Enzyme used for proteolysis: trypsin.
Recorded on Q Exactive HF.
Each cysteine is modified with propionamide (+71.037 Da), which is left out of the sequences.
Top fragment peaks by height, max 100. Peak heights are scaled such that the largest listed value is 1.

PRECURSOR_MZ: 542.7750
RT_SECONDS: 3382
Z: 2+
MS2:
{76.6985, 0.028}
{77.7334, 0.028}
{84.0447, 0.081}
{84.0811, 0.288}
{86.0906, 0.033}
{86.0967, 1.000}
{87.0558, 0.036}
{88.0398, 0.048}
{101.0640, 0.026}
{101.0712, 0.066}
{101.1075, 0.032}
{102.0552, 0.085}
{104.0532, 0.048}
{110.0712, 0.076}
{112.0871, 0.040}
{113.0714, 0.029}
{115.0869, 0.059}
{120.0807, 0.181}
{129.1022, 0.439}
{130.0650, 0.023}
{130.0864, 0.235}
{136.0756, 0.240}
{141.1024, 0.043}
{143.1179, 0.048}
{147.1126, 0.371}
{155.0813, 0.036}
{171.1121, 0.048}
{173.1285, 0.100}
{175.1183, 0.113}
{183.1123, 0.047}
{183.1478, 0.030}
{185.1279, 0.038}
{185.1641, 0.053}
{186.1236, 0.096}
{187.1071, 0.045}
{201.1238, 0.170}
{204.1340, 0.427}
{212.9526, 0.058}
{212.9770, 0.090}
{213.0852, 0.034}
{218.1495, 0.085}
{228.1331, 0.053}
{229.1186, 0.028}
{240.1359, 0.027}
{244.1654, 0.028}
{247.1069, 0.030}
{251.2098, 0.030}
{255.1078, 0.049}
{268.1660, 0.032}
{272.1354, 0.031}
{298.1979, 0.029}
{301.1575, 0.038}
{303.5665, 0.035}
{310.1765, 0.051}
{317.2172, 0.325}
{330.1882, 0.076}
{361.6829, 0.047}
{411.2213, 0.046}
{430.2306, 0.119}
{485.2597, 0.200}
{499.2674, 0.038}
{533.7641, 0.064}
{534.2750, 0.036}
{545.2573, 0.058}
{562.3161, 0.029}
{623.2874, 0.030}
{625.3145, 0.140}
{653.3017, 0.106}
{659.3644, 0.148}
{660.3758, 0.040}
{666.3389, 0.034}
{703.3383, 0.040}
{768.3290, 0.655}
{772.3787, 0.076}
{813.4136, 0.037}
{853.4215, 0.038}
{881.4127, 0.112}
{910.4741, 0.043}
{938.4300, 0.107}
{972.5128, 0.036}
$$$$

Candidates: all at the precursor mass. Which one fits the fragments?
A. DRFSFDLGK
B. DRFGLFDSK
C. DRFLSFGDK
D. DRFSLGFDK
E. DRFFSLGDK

Answer: A, DRFSFDLGK.

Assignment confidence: confident, 99%
Peak identities:
147.1126: y1
204.1340: y2
317.2172: y3
666.3389: y6
813.4136: y7
485.2597: y8^2
272.1354: b2
653.3017: b5
768.3290: b6
881.4127: b7
938.4300: b8
129.1022: y1-H2O
130.0864: y1-NH3
186.1236: y2-H2O
187.1071: y2-NH3
255.1078: b2-NH3
88.0398: a1
853.4215: a7
533.7641: precursor-H2O^2
143.1179: int(LG-CO)
171.1121: int(LG)
201.1238: int(DL-CO)
229.1186: int(DL)
84.0811: Imm-K-NH3
86.0967: Imm-L/I
101.1075: Imm-K
112.0871: Imm-R-NH3
120.0807: Imm-F